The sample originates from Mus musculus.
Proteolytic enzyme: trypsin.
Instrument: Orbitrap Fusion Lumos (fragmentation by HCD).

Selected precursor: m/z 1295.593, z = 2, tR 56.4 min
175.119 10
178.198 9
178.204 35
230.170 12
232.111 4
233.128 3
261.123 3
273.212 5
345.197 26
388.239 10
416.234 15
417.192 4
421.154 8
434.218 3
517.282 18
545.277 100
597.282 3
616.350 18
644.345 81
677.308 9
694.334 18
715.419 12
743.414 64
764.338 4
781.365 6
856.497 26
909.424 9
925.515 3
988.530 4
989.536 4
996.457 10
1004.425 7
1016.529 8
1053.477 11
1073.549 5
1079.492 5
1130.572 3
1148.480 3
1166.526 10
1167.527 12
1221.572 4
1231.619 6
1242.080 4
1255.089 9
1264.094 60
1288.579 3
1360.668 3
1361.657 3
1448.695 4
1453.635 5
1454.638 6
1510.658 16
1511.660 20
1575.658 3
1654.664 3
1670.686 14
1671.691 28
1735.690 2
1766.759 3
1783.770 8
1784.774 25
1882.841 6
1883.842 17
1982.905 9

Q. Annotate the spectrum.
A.
- 175.12: y1
- 434.22: y3
- 597.28: y4
- 694.33: y5
- 781.37: y6
- 909.42: y7
- 996.46: y8
- 345.20: b1
- 416.23: b2
- 545.28: b3
- 644.35: b4
- 743.41: b5
- 856.50: b6
- 1016.53: b7
- 1073.55: b8
- 1130.57: b9
- 1231.62: b10
- 1360.67: b11
- 417.19: y3-NH3
- 677.31: y5-NH3
- 764.34: y6-NH3
- 1079.49: y9-CH4SO
- 1166.53: y10-CH4SO
- 1453.64: y13-CH4SO
- 1510.66: y14-CH4SO
- 1670.69: y15-CH4SO
- 1783.77: y16-CH4SO
- 1882.84: y17-CH4SO
- 388.24: a2
- 517.28: a3
- 616.35: a4
- 715.42: a5
- 988.53: a7
- 233.13: int PY-CO
- 261.12: int PY
- 421.15: int PYC[Carbamidomethyl]
- 230.17: cleaved tag
- 989.54: a7+i
- 1167.53: y10-CH4SO+i
- 1454.64: y13-CH4SO+i
- 1511.66: y14-CH4SO+i

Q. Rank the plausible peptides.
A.
#1 [TMT6plex]-DAEVVLC[Carbamidomethyl]GGTESM[Oxidation]SQSPYC[Carbamidomethyl]VR, 99%